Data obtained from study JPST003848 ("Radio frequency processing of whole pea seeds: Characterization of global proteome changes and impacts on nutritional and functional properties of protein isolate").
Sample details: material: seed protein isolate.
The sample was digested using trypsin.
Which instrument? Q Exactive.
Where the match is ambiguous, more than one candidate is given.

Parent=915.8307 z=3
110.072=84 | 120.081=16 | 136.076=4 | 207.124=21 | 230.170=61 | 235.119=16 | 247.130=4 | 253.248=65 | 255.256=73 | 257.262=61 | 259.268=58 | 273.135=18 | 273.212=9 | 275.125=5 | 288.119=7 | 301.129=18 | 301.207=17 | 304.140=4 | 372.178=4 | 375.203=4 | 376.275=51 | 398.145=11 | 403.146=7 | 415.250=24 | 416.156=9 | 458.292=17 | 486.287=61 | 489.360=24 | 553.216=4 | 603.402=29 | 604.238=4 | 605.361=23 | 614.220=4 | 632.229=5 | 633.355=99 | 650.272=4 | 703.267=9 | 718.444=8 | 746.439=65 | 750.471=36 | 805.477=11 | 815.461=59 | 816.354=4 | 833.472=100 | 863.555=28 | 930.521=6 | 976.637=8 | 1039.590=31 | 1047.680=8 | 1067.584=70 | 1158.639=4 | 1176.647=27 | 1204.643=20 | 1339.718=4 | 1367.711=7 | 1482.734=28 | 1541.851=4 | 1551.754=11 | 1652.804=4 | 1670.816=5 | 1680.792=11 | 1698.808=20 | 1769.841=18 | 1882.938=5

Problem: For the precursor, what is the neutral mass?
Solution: Take the m/z, subtract 1.00728, multiply what remains by 3, and you get 2744.470 Da.

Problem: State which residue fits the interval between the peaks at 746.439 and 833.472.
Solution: Here the gap is 87.033, a match for serine (S) with its residue mass of 87.032.

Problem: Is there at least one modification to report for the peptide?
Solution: Yes, as follows: a TMT 6/10/11-plex tag on the N-terminus and a TMT 6/10/11-plex tag on K20.

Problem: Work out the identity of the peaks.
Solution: 376.275 (y1 +K[TMT6plex]), 489.360 (y2 +I), 603.402 (y3 +N), 750.471 (y4 +F), 863.555 (y5 +L), 976.637 (y6 +I), 1047.680 (y7 +A), 1541.851 (y11), 301.207 (b1 +[TMT6plex]-A), 415.250 (b2 +N), 486.287 (b3 +A), 633.355 (b4 +F), 746.439 (b5 +L), 833.472 (b6 +S), 930.521 (b7 +P), 1067.584 (b8 +H), 1204.643 (b9 +H), 1367.711 (b10 +Y), 1482.734 (b11 +D), 1698.808 (b13 +SE), 1769.841 (b14 +A), 1882.938 (b15 +I), 815.461 (b6-H2O), 1551.754 (b12-H2O), 1680.792 (b13-H2O), 273.212 (a1), 458.292 (a3), 605.361 (a4), 718.444 (a5), 805.477 (a6), 1039.590 (a8), 1176.647 (a9), 1339.718 (a10), 1670.816 (a13), 207.124 (internal PH-CO), 235.119 (internal PH), 247.130 (internal HH-CO), 273.135 (internal HY-CO), 275.125 (internal HH), 288.119 (internal SEA), 301.129 (internal HY), 372.178 (internal PHH), 375.203 (internal LFN), 403.146 (internal DSEA), 416.156 (internal HYD), 553.216 (internal HHYD), 650.272 (internal PHHYD), 110.072 (imm(H)), 120.081 (imm(F)), 136.076 (imm(Y)), 230.170 (tag ion)

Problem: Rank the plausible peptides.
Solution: [TMT6plex]-ANAFLSPHHYDSEAILFNIK[TMT6plex]
Probability: 99%
Could also be: none close

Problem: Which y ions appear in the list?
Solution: y1, y2, y3, y4, y5, y6, y7 and y11.

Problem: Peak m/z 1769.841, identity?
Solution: The peak at m/z 1769.841 is b14: the first 14 residues (ANAFLSPHHYDSEA), charge 1+.

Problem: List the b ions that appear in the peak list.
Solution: b1, b2, b3, b4, b5, b6, b7, b8, b9, b10, b11, b13, b14 and b15.